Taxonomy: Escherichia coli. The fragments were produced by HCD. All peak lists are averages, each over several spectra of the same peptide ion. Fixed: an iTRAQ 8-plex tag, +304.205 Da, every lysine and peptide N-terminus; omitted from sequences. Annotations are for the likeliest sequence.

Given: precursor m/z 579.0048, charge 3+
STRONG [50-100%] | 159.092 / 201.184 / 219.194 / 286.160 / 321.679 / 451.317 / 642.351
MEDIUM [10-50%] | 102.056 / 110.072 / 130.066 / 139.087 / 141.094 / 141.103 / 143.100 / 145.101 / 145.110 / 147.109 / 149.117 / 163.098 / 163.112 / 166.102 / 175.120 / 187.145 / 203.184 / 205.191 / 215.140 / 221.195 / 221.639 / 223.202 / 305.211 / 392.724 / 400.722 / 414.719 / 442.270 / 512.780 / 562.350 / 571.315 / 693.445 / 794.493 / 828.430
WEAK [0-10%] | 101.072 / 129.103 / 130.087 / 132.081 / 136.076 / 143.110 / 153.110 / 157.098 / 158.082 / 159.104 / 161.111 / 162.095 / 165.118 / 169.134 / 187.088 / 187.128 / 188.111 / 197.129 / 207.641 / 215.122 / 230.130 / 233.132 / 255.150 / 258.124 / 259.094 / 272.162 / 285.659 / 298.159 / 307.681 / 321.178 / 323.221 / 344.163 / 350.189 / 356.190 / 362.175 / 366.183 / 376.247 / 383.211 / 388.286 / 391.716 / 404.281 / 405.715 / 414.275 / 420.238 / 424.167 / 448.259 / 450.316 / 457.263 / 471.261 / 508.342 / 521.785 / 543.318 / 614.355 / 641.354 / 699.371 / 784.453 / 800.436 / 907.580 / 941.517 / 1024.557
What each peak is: 451.317 = y1, 693.445 = y3, 794.493 = y4, 907.580 = y5, 442.270 = b1, 221.639 = b1^2, 571.315 = b2, 286.160 = b2^2, 642.351 = b3, 321.679 = b3^2, 828.430 = b4, 414.719 = b4^2, 941.517 = b5, 471.261 = b5^2, 521.785 = b6^2, 562.350 = y2-18, 405.715 = b4-18^2, 1024.557 = b6-18, 512.780 = b6-18^2, 414.275 = a1, 543.318 = a2, 614.355 = a3, 800.436 = a4, 187.145 = IT-28 internal, 197.129 = IT-18 internal, 215.140 = IT internal, 230.130 = AW-28 internal, 258.124 = AW internal, 457.263 = ITLE internal, 102.056 = imm. E, 110.072 = imm. H, 159.092 = imm. W, 305.211 = intact tag
Rank 1: HEAWITLEK
Confidence: near certain, 99%
PTMs: only the fixed ones
Chemical formula: C66[13C]14H127N19[15N]2O21
Intensity explained: 54%
Bond coverage: 7 of 8
From protein: Small ribosomal subunit protein bS1 (rpsA, P0AG67)
Protein positions: 92-100
Species: Escherichia coli
Order not fixed by the main ion series: L7-E8